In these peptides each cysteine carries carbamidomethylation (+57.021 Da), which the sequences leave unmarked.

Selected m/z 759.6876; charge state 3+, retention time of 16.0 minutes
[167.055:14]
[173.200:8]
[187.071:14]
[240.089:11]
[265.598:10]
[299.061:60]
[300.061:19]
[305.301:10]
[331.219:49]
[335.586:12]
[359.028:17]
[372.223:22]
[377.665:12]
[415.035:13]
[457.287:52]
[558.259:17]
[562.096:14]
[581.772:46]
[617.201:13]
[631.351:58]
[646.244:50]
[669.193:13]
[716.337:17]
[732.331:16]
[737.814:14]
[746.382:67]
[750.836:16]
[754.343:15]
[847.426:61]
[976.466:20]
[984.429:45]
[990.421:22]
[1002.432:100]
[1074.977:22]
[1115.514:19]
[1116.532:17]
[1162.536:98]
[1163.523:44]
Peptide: KAVAEEDN[Deamidated]GSIGEETDSSPGRK
Probability: 0.90
Modifications: deamidation on N8
Formula: C91H149N27O41
Matched intensity: 55%
Precursor neutral mass: 2276.041 Da
Residues the ladder does not order: A2-S10, G12-E13, P19-K22
Fragment annotation:
mz,ion
187.07,int(GE)
457.29,y4
558.26,b11^2
581.77,y11^2
631.35,y6
746.38,y7
847.43,y8
976.47,y9
984.43,b10-H2O
1002.43,b10
1074.98,y21^2
1115.51,b11
1162.54,y11

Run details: Sampled organism(s): Homo sapiens. The sample: run type: fraction series; strain: Hep3B; material: cells; health: hepatocellular carcinoma; method: Q Exactive, data-dependent LC-MS/MS; fraction: fraction 9. Ion dissociation was performed by HCD.